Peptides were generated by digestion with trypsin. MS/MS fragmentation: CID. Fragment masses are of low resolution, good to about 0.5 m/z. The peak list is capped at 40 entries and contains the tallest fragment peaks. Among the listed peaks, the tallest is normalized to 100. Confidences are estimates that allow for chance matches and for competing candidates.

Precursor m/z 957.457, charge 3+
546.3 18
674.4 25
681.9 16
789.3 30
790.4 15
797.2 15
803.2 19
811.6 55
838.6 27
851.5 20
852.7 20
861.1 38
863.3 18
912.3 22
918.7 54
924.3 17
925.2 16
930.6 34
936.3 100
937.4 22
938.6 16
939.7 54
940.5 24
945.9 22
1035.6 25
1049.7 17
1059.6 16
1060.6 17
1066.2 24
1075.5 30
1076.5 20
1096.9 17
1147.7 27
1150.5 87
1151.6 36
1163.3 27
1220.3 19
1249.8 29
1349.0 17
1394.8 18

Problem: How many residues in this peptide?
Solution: Peptide length = 26 residues.

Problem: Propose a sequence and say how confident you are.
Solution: SFNDLYALKDQVNLVDVM(+15.99)DGANGAER (0.99)

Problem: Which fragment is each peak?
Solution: 546.3 -> y5, 674.4 -> y7, 681.9 -> y13^2, 789.3 -> y8, 790.4 -> y8+i, 811.6 -> b14^2 or b7, 861.1 -> b15^2, 918.7 -> b16^2, 924.3 -> b8, 936.3 -> y9, 937.4 -> y9+i, 1035.6 -> y10, 1066.2 -> y20^2, 1147.7 -> y21^2, 1150.5 -> y11, 1151.6 -> y11+i, 1163.3 -> b21^2, 1220.3 -> b22^2, 1249.8 -> y12, 1349.0 -> b25^2, 1394.8 -> b12

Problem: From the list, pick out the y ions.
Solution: y5, y7, y8, y9, y10, y11, y12, y13, y20 and y21.

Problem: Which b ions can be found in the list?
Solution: b8, b12, b15, b16, b21, b22 and b25.